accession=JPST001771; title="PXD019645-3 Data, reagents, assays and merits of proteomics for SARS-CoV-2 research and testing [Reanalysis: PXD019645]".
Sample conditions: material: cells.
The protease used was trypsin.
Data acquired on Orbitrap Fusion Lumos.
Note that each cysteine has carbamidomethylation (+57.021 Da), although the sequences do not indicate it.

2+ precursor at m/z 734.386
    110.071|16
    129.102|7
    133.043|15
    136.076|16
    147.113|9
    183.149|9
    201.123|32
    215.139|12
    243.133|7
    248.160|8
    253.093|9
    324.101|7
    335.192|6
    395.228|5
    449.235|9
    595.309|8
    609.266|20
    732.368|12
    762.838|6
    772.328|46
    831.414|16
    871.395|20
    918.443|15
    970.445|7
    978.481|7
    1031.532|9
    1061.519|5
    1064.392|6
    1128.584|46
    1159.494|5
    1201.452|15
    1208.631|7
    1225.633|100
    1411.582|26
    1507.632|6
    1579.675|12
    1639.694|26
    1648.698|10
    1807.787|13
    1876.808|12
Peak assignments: imm. H 110.071, y1-H2O 129.102, y1 147.113, a2 215.139, b2 243.133, y2 248.160, y3 395.228, y5 595.309, y6 732.368, y7 918.443, y8 1031.532, y9 1128.584, y10 1225.633
Best candidate: LEPPLWHAEFTK
Match confidence: firm, 99%
Modifications: none
Formula: C71H102N16O18
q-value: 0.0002
Neutral mass: 1466.757 Da
Stretches of unproven order: L1-E2, A8-E9